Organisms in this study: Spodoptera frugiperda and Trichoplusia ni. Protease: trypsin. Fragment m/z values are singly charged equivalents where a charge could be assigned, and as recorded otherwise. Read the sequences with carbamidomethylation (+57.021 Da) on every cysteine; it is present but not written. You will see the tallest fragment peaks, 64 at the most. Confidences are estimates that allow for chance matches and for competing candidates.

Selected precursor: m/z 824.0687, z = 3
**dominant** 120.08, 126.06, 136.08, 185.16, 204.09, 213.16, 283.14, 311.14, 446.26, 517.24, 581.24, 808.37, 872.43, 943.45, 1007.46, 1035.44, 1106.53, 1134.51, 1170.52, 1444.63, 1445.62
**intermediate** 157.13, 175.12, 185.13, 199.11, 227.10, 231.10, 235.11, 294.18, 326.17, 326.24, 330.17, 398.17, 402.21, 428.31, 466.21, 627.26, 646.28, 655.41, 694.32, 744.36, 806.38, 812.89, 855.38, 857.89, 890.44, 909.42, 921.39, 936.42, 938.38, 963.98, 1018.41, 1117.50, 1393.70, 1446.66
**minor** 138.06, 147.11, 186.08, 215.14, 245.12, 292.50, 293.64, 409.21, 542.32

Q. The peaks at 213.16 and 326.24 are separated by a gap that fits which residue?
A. The gap is 113.08, which matches leucine or isoleucine (L/I), residue mass 113.08.

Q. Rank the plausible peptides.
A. VIITEVTPEGNFYAQNIDM(ox)GSR
Conf.: 99%

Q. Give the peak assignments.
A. [(120.08, "imm F"), (136.08, "imm Y"), (175.12, "y(1)"), (185.16, "a(2)"), (213.16, "b(2)"), (245.12, "y(2)-NH3"), (326.24, "b(3)"), (330.17, "internal TEV"), (398.17, "internal PEGN"), (402.21, "y(4)-CH4SO"), (466.21, "y(4)"), (517.24, "y(5)-CH4SO"), (581.24, "y(5)"), (655.41, "b(6)"), (694.32, "y(6)"), (744.36, "y(7)-CH4SO"), (808.37, "y(7)"), (857.89, "y(15)++"), (872.43, "y(8)-CH4SO"), (936.42, "y(8)"), (1007.46, "y(9)"), (1106.53, "y(10)-CH4SO"), (1170.52, "y(10)")]

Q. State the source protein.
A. Staphylococcal nuclease domain-containing protein 1 (LOC113498757, A0A7E5W287, Trichoplusia ni), residues 672 to 693.

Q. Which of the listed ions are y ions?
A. y1, y4, y5, y6, y7, y8, y9, y10 and y15.

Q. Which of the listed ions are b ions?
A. b2, b3 and b6.

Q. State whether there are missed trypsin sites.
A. It has none.